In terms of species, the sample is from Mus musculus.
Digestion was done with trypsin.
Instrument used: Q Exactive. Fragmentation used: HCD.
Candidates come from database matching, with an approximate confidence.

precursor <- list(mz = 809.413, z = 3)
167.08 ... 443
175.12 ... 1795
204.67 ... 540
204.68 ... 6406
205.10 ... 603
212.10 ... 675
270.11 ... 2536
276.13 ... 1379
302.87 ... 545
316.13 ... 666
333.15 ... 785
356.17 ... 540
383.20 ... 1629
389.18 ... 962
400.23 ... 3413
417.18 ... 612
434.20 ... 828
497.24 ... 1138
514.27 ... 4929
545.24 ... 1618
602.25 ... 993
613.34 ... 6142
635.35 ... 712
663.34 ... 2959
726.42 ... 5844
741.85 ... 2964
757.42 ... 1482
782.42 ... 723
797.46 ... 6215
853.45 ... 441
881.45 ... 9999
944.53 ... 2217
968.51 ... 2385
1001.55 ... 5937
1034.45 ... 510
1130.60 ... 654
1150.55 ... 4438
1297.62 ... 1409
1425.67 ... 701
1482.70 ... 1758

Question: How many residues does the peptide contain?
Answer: 22 residues in total.

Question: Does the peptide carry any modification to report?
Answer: Yes, modified as follows: cyclisation to pyroglutamate on the N-terminus.

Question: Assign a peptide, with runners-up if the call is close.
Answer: (pyro)-QLISTHFAPGDFQGFALVNPQR (0.99)

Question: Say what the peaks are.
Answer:
175.12 y(1)
205.10 internal GF
212.10 internal NP
270.11 internal PGD
276.13 internal FQ
333.15 internal FQG
356.17 internal HFA
383.20 y(3)-NH3
400.23 y(3)
417.18 internal PGDF
497.24 y(4)-NH3
514.27 y(4)
545.24 internal PGDFQ
602.25 internal PGDFQG
613.34 y(5)
635.35 a(6)
663.34 b(6)
726.42 y(6)
741.85 b(14)^2
797.46 y(7)
881.45 b(8)
944.53 y(8)
1001.55 y(9)
1150.55 b(11)
1297.62 b(12)
1425.67 b(13)
1482.70 b(14)